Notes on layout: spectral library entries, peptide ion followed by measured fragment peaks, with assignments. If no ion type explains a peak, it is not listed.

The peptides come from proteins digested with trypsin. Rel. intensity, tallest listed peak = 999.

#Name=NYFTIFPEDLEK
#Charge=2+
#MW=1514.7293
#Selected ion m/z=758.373
peak_mz	abundance	annotation
120.081	466	immonium F
129.102	245	y1-H2O
136.075	388	immonium Y
147.112	94	y1
197.129	27	int TI-H2O
215.138	70	int TI
250.119	912	a2
258.144	42	y2-H2O
260.104	81	b2-H2O
276.156	44	y2
278.114	377	b2
342.131	160	int PED
362.208	31	int FTI
389.242	71	y3
425.182	291	b3
455.213	90	int PEDL
504.266	123	y4
508.218	147	b4-H2O
526.230	50	b4
621.306	155	b5-H2O
639.307	108	b5
730.361	999	y6
859.421	87	y7-H2O
877.431	798	y7
990.514	250	y8
1091.560	403	y9
1220.624	64	y10-H2O
1238.628	324	y10
Probability: 0.99

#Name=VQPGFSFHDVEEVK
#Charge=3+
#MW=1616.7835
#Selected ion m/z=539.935
peak_mz	abundance	annotation
102.055	267	immonium E
110.071	678	immonium H
120.081	999	immonium F
147.111	805	y1
228.130	376	b2
246.182	228	y2
292.131	46	int GFS
389.183	98	int PGFS
545.261	79	y9++
718.364	247	y6
855.422	281	y7
1089.524	160	y9
1236.597	149	y10
1293.609	276	y11
1390.663	614	y12
Probability: 0.99

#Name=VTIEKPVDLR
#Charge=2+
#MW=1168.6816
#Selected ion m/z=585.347
peak_mz	abundance	annotation
175.119	140	y1
183.111	125	b2-H2O
197.127	29	int PV
201.123	232	b2
215.139	109	int TI
288.203	999	y2
296.197	195	b3-H2O
312.156	43	int PVD
344.182	59	int TIE
371.232	25	int IEK
403.229	20	y3
425.240	30	b4-H2O
440.251	49	int KPVD
443.251	76	b4
502.300	15	y4
582.331	31	y5-NH3
599.352	962	y5
727.447	419	y6
838.480	108	y7-H2O
856.490	583	y7
864.483	19	b8-H2O
882.496	135	b8
969.576	447	y8
1052.608	25	y9-H2O
1070.623	290	y9
Probability: 0.99